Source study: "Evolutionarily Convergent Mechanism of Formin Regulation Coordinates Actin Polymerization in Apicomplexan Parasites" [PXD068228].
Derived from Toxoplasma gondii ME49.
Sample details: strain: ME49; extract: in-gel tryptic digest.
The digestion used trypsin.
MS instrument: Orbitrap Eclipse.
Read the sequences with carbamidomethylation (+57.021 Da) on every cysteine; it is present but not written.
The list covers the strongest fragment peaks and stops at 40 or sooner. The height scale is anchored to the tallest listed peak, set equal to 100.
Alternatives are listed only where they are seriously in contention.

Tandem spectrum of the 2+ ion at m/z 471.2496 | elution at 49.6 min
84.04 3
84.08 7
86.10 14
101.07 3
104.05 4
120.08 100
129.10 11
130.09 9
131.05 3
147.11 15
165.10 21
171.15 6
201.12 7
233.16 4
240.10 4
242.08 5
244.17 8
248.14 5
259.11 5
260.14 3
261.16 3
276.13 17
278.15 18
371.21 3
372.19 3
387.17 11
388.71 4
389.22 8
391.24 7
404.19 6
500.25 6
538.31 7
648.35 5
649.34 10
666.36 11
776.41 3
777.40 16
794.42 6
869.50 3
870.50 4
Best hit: FQQFIMK
ID confidence: 0.99
Could also be: nothing close
Calculated monoisotopic mass: 940.4841 Da; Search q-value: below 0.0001
Assigned peaks: immonium F 120.08; y2 278.15; b2 276.13; y6-17 777.40; y1 147.11; immonium L/I 86.10; b3-17 387.17; y5 666.36; y1-18 129.10; y5-17 649.34; y1-17 130.09; QFI internal 389.22; immonium K-17 84.08; y4 538.31; y3 391.24; y6 794.42; b3 404.19; b2-17 259.11; a2 248.14; immonium M 104.05; FI-28 internal 233.16; immonium Q-17 84.04; immonium Q 101.07; y2-18 260.14; FI internal 261.16